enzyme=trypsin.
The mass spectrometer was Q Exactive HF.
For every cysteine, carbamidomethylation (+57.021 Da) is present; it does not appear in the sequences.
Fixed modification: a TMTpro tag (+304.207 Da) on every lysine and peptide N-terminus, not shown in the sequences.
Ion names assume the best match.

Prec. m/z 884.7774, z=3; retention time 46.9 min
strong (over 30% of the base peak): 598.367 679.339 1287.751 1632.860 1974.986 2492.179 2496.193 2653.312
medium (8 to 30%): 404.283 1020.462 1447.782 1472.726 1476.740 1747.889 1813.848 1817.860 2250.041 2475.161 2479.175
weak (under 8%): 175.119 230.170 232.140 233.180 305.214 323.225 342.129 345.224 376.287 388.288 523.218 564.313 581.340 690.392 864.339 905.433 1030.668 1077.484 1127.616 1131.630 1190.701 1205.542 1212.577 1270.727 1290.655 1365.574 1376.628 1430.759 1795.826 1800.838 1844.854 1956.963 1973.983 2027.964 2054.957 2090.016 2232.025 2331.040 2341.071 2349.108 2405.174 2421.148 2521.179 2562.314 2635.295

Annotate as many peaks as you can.
175.119 -> y1 +R | 232.140 -> y2 +G | 345.224 -> y3 +I | 598.367 -> y6 +PGV | 1030.668 -> y7 +K | 1190.701 -> y8 +C | 1287.751 -> y9 +P | 1447.782 -> y10 +C | 1632.860 -> y12 +GQ | 1747.889 -> y13 +D | 1973.983 -> y15 +PE | 404.283 -> b1 +V | 564.313 -> b2 +C | 679.339 -> b3 +D | 905.433 -> b5 +PE | 1020.462 -> b6 +D | 1077.484 -> b7 +G | 1205.542 -> b8 +Q | 1365.574 -> b9 +C | 2054.957 -> b12 +PCK | 581.340 -> y6-NH3 | 1270.727 -> y9-NH3 | 1430.759 -> y10-NH3 | 1956.963 -> y15-NH3 | 2232.025 -> y17-NH3 | 376.287 -> a1 | 342.129 -> int. DPE | 690.392 -> int. PCK | 305.214 -> whole tag

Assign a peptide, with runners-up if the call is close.
VCDPEDGQCPCKPGVIGR
Probability correct: 99%
Next best: none in contention